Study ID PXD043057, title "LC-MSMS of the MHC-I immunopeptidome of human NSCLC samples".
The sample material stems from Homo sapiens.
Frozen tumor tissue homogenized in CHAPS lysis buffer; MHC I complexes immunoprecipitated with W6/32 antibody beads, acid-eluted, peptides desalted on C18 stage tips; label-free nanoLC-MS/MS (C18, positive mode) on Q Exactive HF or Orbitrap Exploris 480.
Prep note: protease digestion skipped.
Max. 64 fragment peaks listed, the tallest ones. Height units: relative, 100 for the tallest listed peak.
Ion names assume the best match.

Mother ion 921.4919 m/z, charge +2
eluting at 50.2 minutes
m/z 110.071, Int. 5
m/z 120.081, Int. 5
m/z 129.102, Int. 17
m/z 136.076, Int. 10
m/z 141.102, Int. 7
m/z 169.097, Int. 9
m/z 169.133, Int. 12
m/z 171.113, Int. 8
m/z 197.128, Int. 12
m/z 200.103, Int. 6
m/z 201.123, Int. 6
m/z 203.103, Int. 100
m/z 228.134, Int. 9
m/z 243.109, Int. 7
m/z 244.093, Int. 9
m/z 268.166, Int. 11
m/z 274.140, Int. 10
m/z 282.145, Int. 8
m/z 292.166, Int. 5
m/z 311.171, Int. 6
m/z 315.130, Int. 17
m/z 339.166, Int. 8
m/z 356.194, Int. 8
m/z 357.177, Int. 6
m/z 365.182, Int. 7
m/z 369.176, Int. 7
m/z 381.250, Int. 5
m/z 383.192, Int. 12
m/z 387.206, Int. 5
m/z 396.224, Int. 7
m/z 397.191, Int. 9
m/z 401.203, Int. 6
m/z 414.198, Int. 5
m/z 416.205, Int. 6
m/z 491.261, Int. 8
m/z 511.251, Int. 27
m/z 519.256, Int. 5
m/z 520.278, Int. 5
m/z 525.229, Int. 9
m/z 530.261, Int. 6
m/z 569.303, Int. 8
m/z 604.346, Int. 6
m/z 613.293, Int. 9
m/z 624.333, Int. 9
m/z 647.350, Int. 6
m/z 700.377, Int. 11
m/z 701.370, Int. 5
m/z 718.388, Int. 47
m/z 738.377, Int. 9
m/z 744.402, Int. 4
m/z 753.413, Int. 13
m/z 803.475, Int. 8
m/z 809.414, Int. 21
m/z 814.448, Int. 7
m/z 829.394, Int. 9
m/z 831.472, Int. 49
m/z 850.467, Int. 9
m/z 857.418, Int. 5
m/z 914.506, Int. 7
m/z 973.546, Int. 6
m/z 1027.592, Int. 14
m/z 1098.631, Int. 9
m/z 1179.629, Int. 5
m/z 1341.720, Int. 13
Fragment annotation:
| m/z | ion |
|---|---|
| 203.10 | y2 +PS |
| 274.14 | y3 +A |
| 228.13 | b2 +LN |
| 356.19 | b4 +GA |
| 519.26 | b5 +Y |
| 647.35 | b6 +K |
| 718.39 | b7 +A |
| 831.47 | b8 +I |
| 1027.59 | b10 +PV |
| 1098.63 | b11 +A |
| 1341.72 | b13 +QD |
| 339.17 | b4-NH3 |
| 700.38 | b7-H2O |
| 814.45 | b8-NH3 |
| 491.26 | a5 |
| 803.48 | a8 |
| 141.10 | internal AP-CO |
| 169.10 | internal AP |
| 169.13 | internal PV-CO |
| 171.11 | internal VA |
| 197.13 | internal PV |
| 200.10 | internal AQ |
| 243.11 | internal NGA |
| 244.09 | internal QD |
| 268.17 | internal PVA |
| 292.17 | internal YK |
| 315.13 | internal AQD |
| 357.18 | internal QDL |
| 381.25 | internal AIPV |
| 396.22 | internal PVAQ |
| 414.20 | internal VAQD |
| 511.25 | internal PVAQD |
| 624.33 | internal PVAQDL |
| 136.08 | Imm-Y |
Call: LNGAYKAIPVAQDLNAPS
Match confidence: very high
Modified residues: none
Chemical formula: C82H132N22O26
Monoisotopic mass: 1840.9683 Da
Share of listed intensity explained: 67%
Protein: Osteopontin (SPP1, P10451)
Residues: 198-215
Protein's organism: Homo sapiens
Observed mass: 1840.969 Da
Residues the ladder does not order: L1-N2, G3-A4, P9-V10, Q12-D13, L14-N15, P17-S18